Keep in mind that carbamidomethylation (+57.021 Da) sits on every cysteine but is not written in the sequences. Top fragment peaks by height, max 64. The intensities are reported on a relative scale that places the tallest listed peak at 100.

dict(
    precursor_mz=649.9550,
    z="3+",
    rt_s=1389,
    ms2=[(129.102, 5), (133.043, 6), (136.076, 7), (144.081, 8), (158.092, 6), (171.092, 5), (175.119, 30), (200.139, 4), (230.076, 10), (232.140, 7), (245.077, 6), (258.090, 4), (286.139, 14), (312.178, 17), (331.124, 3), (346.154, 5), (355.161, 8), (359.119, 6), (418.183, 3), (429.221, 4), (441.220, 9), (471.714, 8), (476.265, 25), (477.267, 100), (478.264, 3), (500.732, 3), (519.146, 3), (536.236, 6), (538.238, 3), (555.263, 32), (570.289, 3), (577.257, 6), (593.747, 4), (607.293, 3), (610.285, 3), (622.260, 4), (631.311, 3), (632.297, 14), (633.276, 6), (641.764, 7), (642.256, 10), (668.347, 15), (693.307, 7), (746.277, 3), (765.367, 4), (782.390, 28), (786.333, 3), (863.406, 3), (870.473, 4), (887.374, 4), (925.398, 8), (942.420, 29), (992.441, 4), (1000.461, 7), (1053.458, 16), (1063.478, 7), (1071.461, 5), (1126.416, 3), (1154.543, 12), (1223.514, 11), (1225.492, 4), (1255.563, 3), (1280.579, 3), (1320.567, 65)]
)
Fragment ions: C(cam) immonium (133.043), y1-NH3 (158.092), y1 (175.119), y2 (232.140), b2 (245.077), internal-KCG (346.154), b6-H2O (610.285), y7 (863.406), b16 2+ (887.374), y8 (992.441), y9 (1063.478), y10 (1223.514), y11 (1320.567)
Hits: {"EN[Deamidated]GVNIPCAEEDVKCGR": 0.95}
Mods: deamidation on N2; Precursor mass error: -1.6 ppm; Intensity explained: 24%; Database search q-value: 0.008; Source protein: Snake venom metalloproteinase (A0A1L8D691); Observed mass: 1946.843 Da

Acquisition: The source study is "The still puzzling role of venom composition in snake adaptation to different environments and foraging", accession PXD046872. Experimental condition: material: venom (pooled per species); extract: in-solution tryptic digest (FASP); setting: wild-caught, Amazon rainforest. Protease for the digest: trypsin. What were the spectra measured on? Orbitrap Exploris 480.